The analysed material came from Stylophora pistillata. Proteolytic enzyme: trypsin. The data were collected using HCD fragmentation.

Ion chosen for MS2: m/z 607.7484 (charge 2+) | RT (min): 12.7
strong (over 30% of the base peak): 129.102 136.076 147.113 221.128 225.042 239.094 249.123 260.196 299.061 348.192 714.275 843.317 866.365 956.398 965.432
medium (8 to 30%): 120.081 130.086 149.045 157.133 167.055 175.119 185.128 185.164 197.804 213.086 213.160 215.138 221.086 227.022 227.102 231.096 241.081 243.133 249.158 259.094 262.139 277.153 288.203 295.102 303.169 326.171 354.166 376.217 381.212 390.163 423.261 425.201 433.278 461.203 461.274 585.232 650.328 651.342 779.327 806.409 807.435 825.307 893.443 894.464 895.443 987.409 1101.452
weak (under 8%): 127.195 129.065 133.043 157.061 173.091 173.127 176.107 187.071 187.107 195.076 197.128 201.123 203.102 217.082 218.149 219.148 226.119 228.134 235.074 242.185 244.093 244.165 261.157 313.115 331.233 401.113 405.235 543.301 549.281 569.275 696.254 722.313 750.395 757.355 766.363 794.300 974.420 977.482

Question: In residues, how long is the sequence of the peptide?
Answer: Length: 9 residues.

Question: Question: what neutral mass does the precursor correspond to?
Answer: Evaluating 2 × (m/z − 1.00728) gives 1213.482 Da.

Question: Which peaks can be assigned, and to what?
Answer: y1 = 147.113, y2 = 262.139, y3 = 425.201, y4 = 585.232, y5 = 714.275, y6 = 843.317, y7 = 956.398, b2 = 259.094, y1-18 = 129.102, y1-17 = 130.086, y6-18 = 825.307, b2-18 = 241.081, b3-18 = 354.166, a2 = 231.096, Imm-C(cam) = 133.043, Imm-Y = 136.076

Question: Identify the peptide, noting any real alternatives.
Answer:
1) EEIEEC(cam)YDK, 99%

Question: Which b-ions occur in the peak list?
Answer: b2.